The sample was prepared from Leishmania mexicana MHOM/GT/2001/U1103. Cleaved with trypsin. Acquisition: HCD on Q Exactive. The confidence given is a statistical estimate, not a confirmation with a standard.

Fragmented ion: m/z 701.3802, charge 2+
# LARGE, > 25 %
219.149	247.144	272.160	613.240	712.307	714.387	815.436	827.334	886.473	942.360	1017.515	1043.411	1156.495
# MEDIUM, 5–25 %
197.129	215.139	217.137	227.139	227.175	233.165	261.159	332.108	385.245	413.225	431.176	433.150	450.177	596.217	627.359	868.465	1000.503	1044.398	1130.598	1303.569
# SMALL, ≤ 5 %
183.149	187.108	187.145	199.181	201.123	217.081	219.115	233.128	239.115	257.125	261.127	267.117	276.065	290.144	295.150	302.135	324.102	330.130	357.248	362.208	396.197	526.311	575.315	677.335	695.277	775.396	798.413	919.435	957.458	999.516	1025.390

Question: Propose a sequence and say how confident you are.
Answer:
1. SALLMATSTLTHR 99%

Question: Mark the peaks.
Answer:
272.160 → b3
295.150 → y2-NH3
357.248 → a4
385.245 → b4
396.197 → y3-NH3
413.225 → y3
526.311 → y4
627.359 → y5
714.387 → y6
775.396 → b8
798.413 → y7-NH3
815.436 → y7
868.465 → y8-H2O
886.473 → y8
1017.515 → y9
1130.598 → y10
Likely also present: VFITDDVYC(+57.02)DR (2+, m/z 701.82): b2 247.144, y2 290.144, y3 450.177, y4 613.240, y5 712.307, y6 827.334, y7 942.360, y8 1043.411, y9 1156.495, y10 1303.569